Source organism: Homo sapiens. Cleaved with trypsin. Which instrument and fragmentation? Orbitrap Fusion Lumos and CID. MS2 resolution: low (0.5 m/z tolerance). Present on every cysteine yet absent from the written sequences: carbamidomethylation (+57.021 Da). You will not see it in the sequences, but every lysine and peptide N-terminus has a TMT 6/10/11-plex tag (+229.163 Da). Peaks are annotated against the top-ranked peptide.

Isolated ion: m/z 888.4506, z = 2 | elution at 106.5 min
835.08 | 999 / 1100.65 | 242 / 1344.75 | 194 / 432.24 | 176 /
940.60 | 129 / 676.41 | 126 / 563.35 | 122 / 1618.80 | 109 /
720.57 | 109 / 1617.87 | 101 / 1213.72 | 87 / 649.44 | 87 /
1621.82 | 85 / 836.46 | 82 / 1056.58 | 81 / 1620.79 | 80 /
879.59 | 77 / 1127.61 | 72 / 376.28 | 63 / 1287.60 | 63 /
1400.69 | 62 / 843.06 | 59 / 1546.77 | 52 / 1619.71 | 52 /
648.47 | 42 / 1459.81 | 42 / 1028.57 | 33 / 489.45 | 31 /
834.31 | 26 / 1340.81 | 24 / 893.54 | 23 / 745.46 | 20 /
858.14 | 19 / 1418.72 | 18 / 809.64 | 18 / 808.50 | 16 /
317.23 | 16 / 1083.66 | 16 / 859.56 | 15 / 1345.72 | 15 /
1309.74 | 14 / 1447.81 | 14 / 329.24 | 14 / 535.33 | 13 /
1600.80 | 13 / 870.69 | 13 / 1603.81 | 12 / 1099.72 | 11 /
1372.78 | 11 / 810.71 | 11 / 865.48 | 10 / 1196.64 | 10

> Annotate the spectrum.
317.23 [b1]; 376.28 [y1]; 432.24 [b2]; 489.45 [y2]; 535.33 [a3]; 563.35 [b3]; 648.47 [a4]; 649.44 [y3]; 676.41 [b4]; 720.57 [y4]; 836.46 [b5]; 879.59 [precursor-H2O++]; 893.54 [b6]; 940.60 [y6]; 1028.57 [a7]; 1056.58 [b7]; 1100.65 [y7]; 1127.61 [b8]; 1213.72 [y8]; 1287.60 [b9]; 1344.75 [y9]; 1345.72 [y9 iso1]; 1400.69 [b10]; 1459.81 [y10]

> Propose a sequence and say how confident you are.
SDMICGYACLK
Est. probability: 0.99
Other candidates: none

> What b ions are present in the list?
b1, b2, b3, b4, b5, b6, b7, b8, b9 and b10.

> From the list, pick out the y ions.
y1, y2, y3, y4, y6, y7, y8, y9 and y10.

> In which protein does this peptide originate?
Caspase-2 (CASP2, P42575), residues 362 to 372.

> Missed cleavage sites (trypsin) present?
No, none.